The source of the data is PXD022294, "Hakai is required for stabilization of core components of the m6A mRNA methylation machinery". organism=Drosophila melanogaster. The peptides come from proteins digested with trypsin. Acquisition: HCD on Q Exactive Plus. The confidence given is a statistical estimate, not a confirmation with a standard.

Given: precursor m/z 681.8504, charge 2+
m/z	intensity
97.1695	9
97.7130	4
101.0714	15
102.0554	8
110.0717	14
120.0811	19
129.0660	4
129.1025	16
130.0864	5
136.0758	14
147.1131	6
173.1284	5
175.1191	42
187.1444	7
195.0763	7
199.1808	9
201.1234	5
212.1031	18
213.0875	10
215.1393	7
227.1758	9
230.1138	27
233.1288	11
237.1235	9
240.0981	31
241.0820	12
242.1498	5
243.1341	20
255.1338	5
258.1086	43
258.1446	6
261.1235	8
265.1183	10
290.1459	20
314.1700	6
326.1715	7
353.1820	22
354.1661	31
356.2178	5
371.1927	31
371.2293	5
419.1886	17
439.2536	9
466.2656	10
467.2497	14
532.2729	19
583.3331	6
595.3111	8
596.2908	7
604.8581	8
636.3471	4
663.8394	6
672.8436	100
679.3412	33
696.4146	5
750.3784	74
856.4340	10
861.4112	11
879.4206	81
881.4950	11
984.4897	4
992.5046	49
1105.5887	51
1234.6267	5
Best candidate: QELLEAFIEDR
Posterior probability: 99%
Elemental formula: C60H95N15O21 | Mass error: +2.6 ppm | Share of listed intensity explained: 77% | Backbone bonds with an ion: 10 of 10 | Protein: Protein clueless (clu, A1ZAB5) | Taxon: Drosophila melanogaster | Precursor neutral mass: 1361.686 Da
Annotated peaks:
* 175.12 = y1
* 290.15 = y2
* 419.19 = y3
* 532.27 = y4
* 679.34 = y5
* 750.38 = y6
* 879.42 = y7
* 992.50 = y8
* 1105.59 = y9
* 1234.63 = y10
* 258.11 = b2
* 371.19 = b3
* 861.41 = y7-H2O
* 240.10 = b2-H2O
* 241.08 = b2-NH3
* 353.18 = b3-H2O
* 354.17 = b3-NH3
* 466.27 = b4-H2O
* 467.25 = b4-NH3
* 595.31 = b5-H2O
* 596.29 = b5-NH3
* 101.07 = a1
* 230.11 = a2
* 672.84 = parent-H2O^2+
* 199.18 = internal-LL-CO
* 215.14 = internal-EL-CO
* 227.18 = internal-LL
* 243.13 = internal-EL
* 314.17 = internal-LEA
* 356.22 = internal-ELL
* 102.06 = E immonium
* 120.08 = F immonium